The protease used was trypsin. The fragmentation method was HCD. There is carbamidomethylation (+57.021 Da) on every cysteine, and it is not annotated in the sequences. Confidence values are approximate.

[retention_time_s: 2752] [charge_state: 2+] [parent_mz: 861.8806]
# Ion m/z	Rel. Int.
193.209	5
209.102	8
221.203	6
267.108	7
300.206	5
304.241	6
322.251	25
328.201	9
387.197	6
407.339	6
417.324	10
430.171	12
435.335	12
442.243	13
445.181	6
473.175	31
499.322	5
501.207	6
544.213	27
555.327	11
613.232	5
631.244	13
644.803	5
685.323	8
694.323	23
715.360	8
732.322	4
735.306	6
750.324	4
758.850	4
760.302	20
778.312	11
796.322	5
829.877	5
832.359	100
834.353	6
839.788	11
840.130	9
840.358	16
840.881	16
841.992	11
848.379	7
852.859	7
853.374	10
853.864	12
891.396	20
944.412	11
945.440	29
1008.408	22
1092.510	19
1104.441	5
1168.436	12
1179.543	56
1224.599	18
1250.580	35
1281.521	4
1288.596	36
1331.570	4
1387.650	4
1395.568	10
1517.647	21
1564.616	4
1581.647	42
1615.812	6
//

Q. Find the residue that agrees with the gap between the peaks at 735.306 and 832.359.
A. Delta = 97.053; match: proline (P) (residue mass 97.053).

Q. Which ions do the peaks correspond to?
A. y3 (387.197); y6 (735.306); y7 (832.359); y8 (945.440); y9 (1092.510); y10 (1179.543); y11 (1250.580); y12 (1387.650); y12++ (694.323); y13++ (758.850); b3 (473.175); b4 (544.213); b5 (631.244); b6 (778.312); b7 (891.396); y12-H2O++ (685.323); y13-NH3++ (750.324); b5-H2O (613.232); b6-H2O (760.302); a3 (445.181); internal-HA (209.102); internal-EH (267.108)

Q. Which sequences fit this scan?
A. [Carbamyl]-YEHASFIPSCTPDR [0.99]

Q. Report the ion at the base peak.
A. The peak at m/z 832.359 comes from y7, that is, the last 7 residues (PSCTPDR), charge 1+.

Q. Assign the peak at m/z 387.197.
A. m/z 387.197 represents y3, namely the last 3 residues (PDR), charge 1+.